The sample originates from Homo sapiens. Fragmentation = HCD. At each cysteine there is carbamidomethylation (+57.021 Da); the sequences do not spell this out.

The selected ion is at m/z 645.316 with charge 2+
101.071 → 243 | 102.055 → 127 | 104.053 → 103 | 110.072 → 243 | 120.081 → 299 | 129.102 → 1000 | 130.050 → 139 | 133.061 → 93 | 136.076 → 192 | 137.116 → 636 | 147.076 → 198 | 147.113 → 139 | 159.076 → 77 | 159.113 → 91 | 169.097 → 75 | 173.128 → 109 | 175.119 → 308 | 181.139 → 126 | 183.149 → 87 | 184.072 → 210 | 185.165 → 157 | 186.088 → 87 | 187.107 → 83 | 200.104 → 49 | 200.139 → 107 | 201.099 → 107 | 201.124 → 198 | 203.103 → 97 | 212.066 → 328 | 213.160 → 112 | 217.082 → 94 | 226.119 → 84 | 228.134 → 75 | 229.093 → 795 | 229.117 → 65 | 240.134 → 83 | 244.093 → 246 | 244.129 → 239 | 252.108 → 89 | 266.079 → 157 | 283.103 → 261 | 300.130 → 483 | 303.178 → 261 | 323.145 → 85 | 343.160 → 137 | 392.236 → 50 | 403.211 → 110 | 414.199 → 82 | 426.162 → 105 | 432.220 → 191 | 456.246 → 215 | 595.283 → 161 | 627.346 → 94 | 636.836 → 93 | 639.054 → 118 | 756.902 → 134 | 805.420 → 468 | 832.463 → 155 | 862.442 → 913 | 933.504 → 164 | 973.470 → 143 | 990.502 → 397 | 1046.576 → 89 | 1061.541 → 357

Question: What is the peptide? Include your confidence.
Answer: NNAQGPLYEQR (99%)

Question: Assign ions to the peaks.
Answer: y1 175.119, y2 303.178, y3 432.220, y4 595.283, y6 805.420, y6++ 403.211, y7 862.442, y8 990.502, y9 1061.541, b2 229.093, b3 300.130, y8-NH3 973.470, b2-NH3 212.066, b3-NH3 283.103, a2 201.099, int(NA) 186.088, int(AQ) 200.104, Q immonium 101.071, E immonium 102.055, Y immonium 136.076

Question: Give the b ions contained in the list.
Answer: b2 and b3.

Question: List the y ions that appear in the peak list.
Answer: y1, y2, y3, y4, y6, y7, y8 and y9.